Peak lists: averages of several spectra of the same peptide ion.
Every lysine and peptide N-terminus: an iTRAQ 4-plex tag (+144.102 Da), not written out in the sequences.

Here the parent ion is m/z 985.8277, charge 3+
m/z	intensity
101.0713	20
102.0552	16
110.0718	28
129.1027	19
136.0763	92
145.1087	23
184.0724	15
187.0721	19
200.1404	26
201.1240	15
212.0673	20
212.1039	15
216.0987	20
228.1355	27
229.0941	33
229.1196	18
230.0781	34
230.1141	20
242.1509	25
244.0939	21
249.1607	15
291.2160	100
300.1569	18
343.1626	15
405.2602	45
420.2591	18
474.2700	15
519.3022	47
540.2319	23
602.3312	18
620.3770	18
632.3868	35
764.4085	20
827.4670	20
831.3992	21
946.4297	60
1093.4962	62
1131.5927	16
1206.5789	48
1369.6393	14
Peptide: SELQNDDFLYIQSQNGNNVINNK
ID confidence: 99%
Mods: only the fixed ones; Calculated mass: 2954.4614 Da; Intensity explained: 69%; Stretches of unproven order: S1-L3, N5-D6, I11-V19
Assignments: immonium Q (101.0713), immonium E (102.0552), immonium Y (136.0763), tag ion (145.1087), internal IN-CO (200.1404), internal QS (216.0987), internal IN (228.1355), internal NN (229.0941), internal ND (230.0781), internal LQ (242.1509), y1 (291.2160), y2 (405.2602), b3 (474.2700), y3 (519.3022), b4 (602.3312), y4 (632.3868), b6 (831.3992), b7 (946.4297), b8 (1093.4962), b9 (1206.5789), b10 (1369.6393)

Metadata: The material is from Plasmodium falciparum. Fragmentation technique: HCD.